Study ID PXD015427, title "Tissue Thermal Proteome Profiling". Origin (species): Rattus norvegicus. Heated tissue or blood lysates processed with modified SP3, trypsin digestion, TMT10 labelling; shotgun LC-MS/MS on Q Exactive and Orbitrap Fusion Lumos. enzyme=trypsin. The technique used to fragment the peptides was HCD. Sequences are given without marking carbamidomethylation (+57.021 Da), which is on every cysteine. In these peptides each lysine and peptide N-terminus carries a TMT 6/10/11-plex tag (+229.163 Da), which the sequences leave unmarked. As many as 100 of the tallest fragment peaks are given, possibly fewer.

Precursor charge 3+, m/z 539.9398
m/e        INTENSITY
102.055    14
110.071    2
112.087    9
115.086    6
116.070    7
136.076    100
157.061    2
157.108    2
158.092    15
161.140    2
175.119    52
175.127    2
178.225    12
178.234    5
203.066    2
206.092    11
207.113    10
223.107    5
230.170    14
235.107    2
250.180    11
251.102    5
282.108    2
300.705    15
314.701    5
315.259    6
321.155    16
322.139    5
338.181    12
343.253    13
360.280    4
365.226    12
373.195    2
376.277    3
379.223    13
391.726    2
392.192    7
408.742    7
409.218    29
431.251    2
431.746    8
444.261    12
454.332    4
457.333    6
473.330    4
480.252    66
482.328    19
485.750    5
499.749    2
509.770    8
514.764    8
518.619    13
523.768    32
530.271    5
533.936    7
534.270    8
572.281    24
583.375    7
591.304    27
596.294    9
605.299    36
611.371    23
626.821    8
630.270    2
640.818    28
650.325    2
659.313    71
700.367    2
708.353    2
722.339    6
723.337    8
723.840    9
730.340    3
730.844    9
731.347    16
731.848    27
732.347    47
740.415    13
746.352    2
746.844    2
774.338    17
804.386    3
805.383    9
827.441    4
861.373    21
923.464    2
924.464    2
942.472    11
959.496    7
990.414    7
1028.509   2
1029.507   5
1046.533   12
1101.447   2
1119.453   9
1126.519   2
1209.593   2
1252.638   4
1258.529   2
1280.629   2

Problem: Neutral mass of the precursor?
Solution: 1616.798 Da, the result of (m/z minus 1.00728) times 3.

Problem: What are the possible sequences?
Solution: IREESDSYAYR - 0.99

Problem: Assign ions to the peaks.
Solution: 102.055: imm. E, 112.087: imm. R-NH3, 136.076: imm. Y, 157.108: y1-H2O, 158.092: y1-NH3, 175.119: y1, 203.066: SD internal, 207.113: YA-CO internal, 223.107: SY-CO internal, 230.170: whole tag, 235.107: YA internal, 250.180: b2++, 251.102: SY internal, 314.701: b3++, 315.259: a1, 321.155: y2-NH3, 322.139: SYA internal, 338.181: y2, 343.253: b1, 379.223: b4++, 392.192: y3-NH3, 409.218: y3, 480.252: b6++, 482.328: b2-NH3, 514.764: b7-H2O++, 523.768: b7++, 533.936: precursor-H2O+++, 534.270: precursor-H2O+++ iso1, 572.281: y4, 596.294: b8-H2O++, 605.299: b8++, 611.371: b3-NH3, 640.818: b9++, 659.313: y5, 740.415: b4-NH3, 774.338: y6, 827.441: b5-NH3, 861.373: y7, 942.472: b6-NH3, 959.496: b6, 990.414: y8, 1028.509: b7-H2O, 1029.507: b7-NH3, 1046.533: b7, 1101.447: y9-H2O, 1119.453: y9, 1209.593: b8, 1252.638: a9, 1258.529: y10-NH3, 1280.629: b9

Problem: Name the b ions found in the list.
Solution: b1, b2, b3, b4, b6, b7, b8 and b9.

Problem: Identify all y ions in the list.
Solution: y1, y2, y3, y4, y5, y6, y7, y8 and y9.

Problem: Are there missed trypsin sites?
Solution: 1, on the C-terminal side of R2.

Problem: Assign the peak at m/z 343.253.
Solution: m/z 343.253 corresponds to b1, i.e. the first residue (I), charge 1+.